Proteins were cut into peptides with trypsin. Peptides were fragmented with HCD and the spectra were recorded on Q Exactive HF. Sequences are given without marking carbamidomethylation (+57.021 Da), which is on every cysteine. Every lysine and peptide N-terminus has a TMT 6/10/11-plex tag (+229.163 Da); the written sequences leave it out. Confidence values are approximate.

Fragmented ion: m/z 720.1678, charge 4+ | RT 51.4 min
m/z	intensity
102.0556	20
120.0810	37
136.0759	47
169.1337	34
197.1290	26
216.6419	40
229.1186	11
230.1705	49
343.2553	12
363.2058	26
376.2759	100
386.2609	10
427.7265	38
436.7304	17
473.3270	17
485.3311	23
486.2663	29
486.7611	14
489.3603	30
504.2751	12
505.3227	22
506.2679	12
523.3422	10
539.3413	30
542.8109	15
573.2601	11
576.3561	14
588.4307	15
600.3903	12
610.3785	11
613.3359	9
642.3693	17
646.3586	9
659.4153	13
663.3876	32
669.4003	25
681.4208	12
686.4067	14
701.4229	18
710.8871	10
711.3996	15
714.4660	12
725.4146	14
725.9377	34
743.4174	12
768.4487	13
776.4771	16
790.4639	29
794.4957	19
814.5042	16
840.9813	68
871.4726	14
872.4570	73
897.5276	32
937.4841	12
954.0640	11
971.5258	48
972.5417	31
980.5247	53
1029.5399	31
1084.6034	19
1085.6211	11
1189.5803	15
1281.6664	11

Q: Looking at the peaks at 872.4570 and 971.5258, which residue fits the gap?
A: A residue mass of 99.0684, that of valine (V), matches the observed gap of 99.0688.

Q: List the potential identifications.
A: DPSLTEVLLTELKPDTQYK
Est. probability: 99%
Alternative assignments: none found

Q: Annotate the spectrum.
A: [(102.0556, "Imm-E"), (136.0759, "Imm-Y"), (229.1186, "int(EV)"), (230.1705, "tag ion"), (376.2759, "y1+"), (539.3413, "y2+"), (600.3903, "int(ELK)"), (642.3693, "b4+"), (669.4003, "y7++"), (725.4146, "b5-H2O+"), (725.9377, "y8++"), (743.4174, "b5+"), (768.4487, "y4+"), (790.4639, "y9++"), (840.9813, "y10++"), (872.4570, "b6+"), (897.5276, "y11++"), (954.0640, "y12++"), (971.5258, "b7+"), (980.5247, "y6+"), (1084.6034, "b8+")]

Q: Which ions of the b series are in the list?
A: b4, b5, b6, b7 and b8.